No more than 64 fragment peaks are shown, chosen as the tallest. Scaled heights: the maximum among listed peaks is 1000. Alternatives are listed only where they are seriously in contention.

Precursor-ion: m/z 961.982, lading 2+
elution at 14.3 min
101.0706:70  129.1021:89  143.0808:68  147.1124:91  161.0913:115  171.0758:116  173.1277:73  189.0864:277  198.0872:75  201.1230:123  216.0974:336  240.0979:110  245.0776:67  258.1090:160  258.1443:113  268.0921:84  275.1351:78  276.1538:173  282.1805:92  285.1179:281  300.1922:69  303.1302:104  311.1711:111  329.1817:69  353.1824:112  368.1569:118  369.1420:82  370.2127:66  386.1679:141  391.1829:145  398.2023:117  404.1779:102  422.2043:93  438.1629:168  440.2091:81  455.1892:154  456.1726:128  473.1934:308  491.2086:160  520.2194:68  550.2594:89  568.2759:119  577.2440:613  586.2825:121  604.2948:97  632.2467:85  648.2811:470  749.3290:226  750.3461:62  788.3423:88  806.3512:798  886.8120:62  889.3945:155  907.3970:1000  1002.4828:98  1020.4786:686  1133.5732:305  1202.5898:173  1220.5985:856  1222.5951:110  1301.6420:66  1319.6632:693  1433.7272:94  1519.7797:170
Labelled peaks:
y1 +K 147.1124
y2 +E 276.1538
y3 +D 391.1829
y4 +E 520.2194
y5 +G 577.2440
y6 +A 648.2811
y7 +T 749.3290
y8 +G 806.3512
y9 +T 907.3970
y10 +L 1020.4786
y11 +L 1133.5732
y12 +S 1220.5985
y13 +V 1319.6632
y15 +SI 1519.7797
b2 +ST 189.0864
b4 +SQ 404.1779
b5 +S 491.2086
b6 +I 604.2948
y1-H2O 129.1021
y2-H2O 258.1443
y8-H2O 788.3423
y9-H2O 889.3945
y12-H2O 1202.5898
b2-H2O 171.0758
b3-H2O 258.1090
b4-H2O 386.1679
b5-H2O 473.1934
b6-H2O 586.2825
a2 161.0913
int SI-CO 173.1277
int SQ-H2O 198.0872
int SI 201.1230
int SQ 216.0974
int ED 245.0776
int SIV-H2O 282.1805
int SQS-H2O 285.1179
int SIV 300.1922
int SQS 303.1302
int QSI-H2O 311.1711
int QSI 329.1817
Imm-Q 101.0706
Candidate sequences:
* STSQSIVSLLTGTAGEDEK (prob. 99%)
PTMs: none; Formula: C79H135N21O34; Theoretical neutral mass: 1921.9480 Da; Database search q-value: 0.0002; Order not fixed by the main ion series: S1-T2, S3-Q4

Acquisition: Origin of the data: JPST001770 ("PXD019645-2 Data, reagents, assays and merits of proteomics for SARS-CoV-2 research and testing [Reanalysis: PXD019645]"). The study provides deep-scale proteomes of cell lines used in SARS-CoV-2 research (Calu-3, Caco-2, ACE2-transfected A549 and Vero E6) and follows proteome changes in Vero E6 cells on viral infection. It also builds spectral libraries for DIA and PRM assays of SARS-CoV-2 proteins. Digestion of the proteins employed trypsin. Note that the instrument was Orbitrap Fusion Lumos.